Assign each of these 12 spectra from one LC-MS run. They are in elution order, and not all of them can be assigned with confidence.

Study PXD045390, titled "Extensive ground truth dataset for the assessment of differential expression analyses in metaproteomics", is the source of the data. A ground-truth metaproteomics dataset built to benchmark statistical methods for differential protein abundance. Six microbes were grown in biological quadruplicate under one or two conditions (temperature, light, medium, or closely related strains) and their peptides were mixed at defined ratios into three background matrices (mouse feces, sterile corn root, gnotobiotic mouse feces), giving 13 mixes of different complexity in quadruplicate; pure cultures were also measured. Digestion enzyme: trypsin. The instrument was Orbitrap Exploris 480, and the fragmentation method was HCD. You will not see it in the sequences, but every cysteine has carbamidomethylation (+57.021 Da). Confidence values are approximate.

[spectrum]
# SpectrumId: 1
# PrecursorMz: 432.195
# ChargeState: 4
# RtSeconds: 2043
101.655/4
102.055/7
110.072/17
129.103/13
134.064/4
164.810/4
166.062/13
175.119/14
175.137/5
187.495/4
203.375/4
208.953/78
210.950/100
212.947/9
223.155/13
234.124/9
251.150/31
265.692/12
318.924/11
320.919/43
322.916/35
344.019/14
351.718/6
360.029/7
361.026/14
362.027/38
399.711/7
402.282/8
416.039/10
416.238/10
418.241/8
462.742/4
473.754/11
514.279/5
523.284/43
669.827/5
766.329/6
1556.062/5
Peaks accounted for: nothing assigned
Proposed sequence: not identified

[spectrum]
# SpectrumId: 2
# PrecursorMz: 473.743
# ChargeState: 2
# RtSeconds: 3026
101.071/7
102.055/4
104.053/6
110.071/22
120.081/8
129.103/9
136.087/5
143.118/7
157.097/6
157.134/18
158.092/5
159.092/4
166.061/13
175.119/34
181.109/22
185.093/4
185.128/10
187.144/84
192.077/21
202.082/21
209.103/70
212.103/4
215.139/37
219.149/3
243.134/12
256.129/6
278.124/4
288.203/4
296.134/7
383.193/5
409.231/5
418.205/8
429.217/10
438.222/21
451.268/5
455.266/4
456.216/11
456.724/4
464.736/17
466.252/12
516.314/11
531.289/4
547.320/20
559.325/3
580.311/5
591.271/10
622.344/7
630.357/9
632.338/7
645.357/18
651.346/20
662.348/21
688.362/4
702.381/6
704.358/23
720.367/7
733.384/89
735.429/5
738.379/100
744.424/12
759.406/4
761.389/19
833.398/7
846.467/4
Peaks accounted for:
mz,ion
175.119,y1 +R
591.271,y5
704.358,y6 +L
833.398,y7 +E
243.134,b2 +LE
158.092,y1-17
215.139,a2
464.736,precursor-18^2+
102.055,immonium E
Proposed sequence: LELSEAER, 65%
Likely interfering peptide: TLADGTTLR (2+), giving y2 288.203, y5 547.320, y6 662.348, y7 733.384, y8 846.467

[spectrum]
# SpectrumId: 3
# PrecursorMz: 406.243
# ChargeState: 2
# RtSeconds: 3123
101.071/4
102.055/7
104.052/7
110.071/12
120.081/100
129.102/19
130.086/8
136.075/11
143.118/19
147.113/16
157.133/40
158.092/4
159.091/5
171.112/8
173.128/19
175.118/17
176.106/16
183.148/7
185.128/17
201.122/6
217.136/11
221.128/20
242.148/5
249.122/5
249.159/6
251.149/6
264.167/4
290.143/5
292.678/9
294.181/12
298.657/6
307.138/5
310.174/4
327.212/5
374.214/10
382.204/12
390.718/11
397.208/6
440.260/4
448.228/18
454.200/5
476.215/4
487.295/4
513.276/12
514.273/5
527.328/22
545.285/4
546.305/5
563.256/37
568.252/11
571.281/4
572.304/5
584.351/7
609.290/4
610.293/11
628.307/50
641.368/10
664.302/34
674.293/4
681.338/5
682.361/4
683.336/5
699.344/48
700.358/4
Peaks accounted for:
mz,ion
175.118,y1 +R
527.328,y5
264.167,y5^2+
641.368,y6 +N
171.112,b2 +GL
382.204,b4 +NP
158.092,y1-17
143.118,a2
Proposed sequence: GLNPAAIR, 45%

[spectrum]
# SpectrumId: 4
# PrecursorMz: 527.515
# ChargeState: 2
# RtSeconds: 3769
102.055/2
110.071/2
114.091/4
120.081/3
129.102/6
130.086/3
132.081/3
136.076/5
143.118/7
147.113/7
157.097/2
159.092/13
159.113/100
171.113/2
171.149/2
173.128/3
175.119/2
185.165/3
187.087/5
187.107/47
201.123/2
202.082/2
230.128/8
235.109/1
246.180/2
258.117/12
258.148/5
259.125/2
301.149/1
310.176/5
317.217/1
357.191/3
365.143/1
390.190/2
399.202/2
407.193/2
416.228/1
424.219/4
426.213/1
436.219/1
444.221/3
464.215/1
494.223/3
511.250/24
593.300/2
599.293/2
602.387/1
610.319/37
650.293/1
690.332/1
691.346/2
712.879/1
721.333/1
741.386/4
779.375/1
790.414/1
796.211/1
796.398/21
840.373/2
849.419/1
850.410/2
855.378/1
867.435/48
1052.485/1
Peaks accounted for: nothing assigned
Proposed sequence: unidentified
Seems to contain ions of: SVAWVSNYK (2+), giving y1 147.113, b2 187.107, y2 310.176, y3 424.219, b4 444.221, y4 511.250, y5 610.319, y6 796.398, y7 867.435

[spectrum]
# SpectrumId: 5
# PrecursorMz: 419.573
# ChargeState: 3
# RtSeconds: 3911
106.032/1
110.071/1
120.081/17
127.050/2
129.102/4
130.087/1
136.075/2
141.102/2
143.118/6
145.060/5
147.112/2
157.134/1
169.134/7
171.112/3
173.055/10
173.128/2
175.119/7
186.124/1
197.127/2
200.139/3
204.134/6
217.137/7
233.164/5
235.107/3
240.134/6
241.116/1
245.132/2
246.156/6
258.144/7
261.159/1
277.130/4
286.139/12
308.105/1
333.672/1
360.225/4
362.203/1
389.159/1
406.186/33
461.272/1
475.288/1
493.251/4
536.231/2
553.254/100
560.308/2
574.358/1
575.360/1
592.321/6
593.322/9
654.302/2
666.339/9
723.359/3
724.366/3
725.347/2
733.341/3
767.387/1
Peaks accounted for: nothing assigned
Proposed sequence: not identified
Seems to contain ions of: DGLFCAR (2+), giving b2 173.055, y1 175.119, y2 246.156, b3 286.139, y3 406.186, y4 553.254, y5 666.339, y6 723.359

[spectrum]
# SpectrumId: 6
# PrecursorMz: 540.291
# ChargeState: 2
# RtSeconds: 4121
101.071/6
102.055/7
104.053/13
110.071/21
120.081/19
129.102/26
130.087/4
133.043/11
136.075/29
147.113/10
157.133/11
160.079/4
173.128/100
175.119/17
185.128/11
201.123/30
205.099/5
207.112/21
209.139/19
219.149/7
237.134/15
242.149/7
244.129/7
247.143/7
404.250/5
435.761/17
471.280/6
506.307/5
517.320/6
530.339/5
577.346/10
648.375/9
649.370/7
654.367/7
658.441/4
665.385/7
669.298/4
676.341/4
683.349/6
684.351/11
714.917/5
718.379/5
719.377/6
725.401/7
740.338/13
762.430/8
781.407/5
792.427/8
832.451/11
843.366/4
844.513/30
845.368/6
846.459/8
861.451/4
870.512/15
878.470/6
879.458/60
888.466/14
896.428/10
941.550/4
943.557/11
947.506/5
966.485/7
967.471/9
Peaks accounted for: nothing assigned
Proposed sequence: unidentified

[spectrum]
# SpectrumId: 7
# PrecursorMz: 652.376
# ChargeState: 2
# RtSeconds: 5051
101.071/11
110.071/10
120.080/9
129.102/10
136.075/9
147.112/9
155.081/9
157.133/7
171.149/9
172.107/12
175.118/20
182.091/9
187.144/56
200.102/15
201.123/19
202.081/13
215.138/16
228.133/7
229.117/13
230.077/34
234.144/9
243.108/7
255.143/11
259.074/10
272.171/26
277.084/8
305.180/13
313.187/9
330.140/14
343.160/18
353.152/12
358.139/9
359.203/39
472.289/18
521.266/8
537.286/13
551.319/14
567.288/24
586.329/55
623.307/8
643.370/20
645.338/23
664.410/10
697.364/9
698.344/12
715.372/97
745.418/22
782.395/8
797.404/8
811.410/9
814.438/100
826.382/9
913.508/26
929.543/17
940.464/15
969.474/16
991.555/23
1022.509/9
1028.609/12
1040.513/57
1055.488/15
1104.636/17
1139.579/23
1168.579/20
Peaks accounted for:
mz,ion
147.112,y1 +K
234.144,y2 +S
305.180,y3 +A
551.319,y5 +FV
664.410,y6 +I
991.555,y10
1104.636,y11 +L
200.102,b2 +QA
313.187,b3 +L
129.102,y1-18
182.091,b2-18
623.307,b7-17
101.071,a1
172.107,a2
643.370,precursor-18^2+
120.080,immonium F
Proposed sequence: QALGGNVIFVASK, 80%
Likely interfering peptide: TIGGHTPFTGAVVENLSPR (3+), giving y1 175.118, b2 215.138, y2 272.171, y3 359.203, y4 472.289, b6 567.288, y5 586.329, y6 715.372, b8 811.410, y7 814.438, y8 913.508, b10 969.474, b11 1040.513, b12 1139.579

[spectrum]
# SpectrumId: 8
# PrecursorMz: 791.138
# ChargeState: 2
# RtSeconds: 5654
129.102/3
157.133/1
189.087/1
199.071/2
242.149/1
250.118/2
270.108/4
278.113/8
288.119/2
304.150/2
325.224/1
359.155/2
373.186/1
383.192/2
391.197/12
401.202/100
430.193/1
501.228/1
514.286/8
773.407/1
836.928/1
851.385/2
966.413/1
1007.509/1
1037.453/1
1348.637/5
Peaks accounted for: nothing assigned
Proposed sequence: no peptide assigned

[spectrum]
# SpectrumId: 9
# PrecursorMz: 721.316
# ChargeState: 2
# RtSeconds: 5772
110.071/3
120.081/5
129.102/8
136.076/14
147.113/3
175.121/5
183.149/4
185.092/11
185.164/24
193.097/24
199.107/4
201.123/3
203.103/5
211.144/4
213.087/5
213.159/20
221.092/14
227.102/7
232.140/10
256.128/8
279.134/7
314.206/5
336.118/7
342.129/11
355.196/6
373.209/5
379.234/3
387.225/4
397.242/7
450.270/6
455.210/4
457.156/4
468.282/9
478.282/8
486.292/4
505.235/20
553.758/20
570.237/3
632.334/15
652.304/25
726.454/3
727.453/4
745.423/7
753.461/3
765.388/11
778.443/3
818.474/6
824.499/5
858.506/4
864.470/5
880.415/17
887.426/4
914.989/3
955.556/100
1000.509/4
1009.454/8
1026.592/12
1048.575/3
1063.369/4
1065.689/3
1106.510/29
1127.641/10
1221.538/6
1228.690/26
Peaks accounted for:
mz,ion
175.121,y1 +R
232.140,y2 +G
505.235,y5 +GTD
652.304,y6 +F
765.388,y7 +L
880.415,y8 +D
1009.454,y9 +E
1106.510,y10 +P
553.758,y10^2+
1221.538,y11 +D
221.092,b2 +GY
336.118,b3 +D
193.097,a2
342.129,int. DPE
455.210,int. PEDL
457.156,int. DPED
120.081,immonium F
136.076,immonium Y
Proposed sequence: GYDPEDLFGTDGR, 60% / GYDPEDLFSADGR, 40%
Likely interfering peptide: IVTTAPLIGEAISR (2+), giving b2 213.159, b3 314.206, b5 486.292, y6 632.334, y7 745.423, y8 858.506, y9 955.556, y10 1026.592, y11 1127.641, y12 1228.690

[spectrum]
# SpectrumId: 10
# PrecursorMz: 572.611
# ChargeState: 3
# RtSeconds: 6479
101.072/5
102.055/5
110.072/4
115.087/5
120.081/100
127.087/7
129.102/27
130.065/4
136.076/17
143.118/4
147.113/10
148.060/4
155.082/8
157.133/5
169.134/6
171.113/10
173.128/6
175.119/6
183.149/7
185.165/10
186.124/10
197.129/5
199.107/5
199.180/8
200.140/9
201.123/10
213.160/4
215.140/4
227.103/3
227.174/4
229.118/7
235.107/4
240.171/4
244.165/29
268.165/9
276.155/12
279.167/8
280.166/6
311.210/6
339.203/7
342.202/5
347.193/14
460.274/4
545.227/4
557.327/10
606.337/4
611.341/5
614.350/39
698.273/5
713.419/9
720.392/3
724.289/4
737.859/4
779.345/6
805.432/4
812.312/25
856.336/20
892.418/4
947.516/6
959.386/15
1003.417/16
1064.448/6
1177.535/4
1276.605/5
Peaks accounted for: nothing assigned
Proposed sequence: unassigned

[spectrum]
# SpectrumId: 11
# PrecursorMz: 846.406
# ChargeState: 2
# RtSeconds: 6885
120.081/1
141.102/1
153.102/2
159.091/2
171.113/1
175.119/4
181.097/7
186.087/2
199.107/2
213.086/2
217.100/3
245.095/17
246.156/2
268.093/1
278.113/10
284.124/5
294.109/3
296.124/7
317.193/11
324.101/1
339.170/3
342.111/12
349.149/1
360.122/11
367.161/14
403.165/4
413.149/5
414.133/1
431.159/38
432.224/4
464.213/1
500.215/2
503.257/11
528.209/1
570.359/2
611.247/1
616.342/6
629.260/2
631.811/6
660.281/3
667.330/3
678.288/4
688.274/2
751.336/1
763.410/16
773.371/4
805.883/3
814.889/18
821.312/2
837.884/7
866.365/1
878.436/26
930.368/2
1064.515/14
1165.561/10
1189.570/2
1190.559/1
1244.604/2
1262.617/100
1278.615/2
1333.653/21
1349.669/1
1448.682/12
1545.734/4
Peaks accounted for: nothing assigned
Proposed sequence: unidentified
Seems to contain ions of: M[+15.9949]PDAPTWDFIADAAR (2+), giving y1 175.119, b2 245.095, y2 246.156, y3 317.193, b3 360.122, b4 431.159, y5 503.257, b5 528.209, y6 616.342, b6 629.260, y7 763.410, y8 878.436, b8 930.368, y9 1064.515, y10 1165.561, y11 1262.617, y12 1333.653, y13 1448.682, y14 1545.734

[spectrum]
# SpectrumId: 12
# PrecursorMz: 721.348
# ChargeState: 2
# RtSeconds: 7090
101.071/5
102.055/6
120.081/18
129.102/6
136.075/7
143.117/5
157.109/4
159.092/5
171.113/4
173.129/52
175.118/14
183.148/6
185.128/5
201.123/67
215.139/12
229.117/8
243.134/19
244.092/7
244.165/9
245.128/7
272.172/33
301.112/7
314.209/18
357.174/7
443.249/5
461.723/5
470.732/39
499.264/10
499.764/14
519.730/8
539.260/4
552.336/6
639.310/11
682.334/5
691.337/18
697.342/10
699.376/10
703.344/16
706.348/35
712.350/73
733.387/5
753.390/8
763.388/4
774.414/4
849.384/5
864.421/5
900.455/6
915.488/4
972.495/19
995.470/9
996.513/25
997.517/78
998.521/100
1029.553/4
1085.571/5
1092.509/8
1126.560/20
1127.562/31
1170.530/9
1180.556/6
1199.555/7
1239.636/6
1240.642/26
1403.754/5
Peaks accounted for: nothing assigned
Proposed sequence: unidentified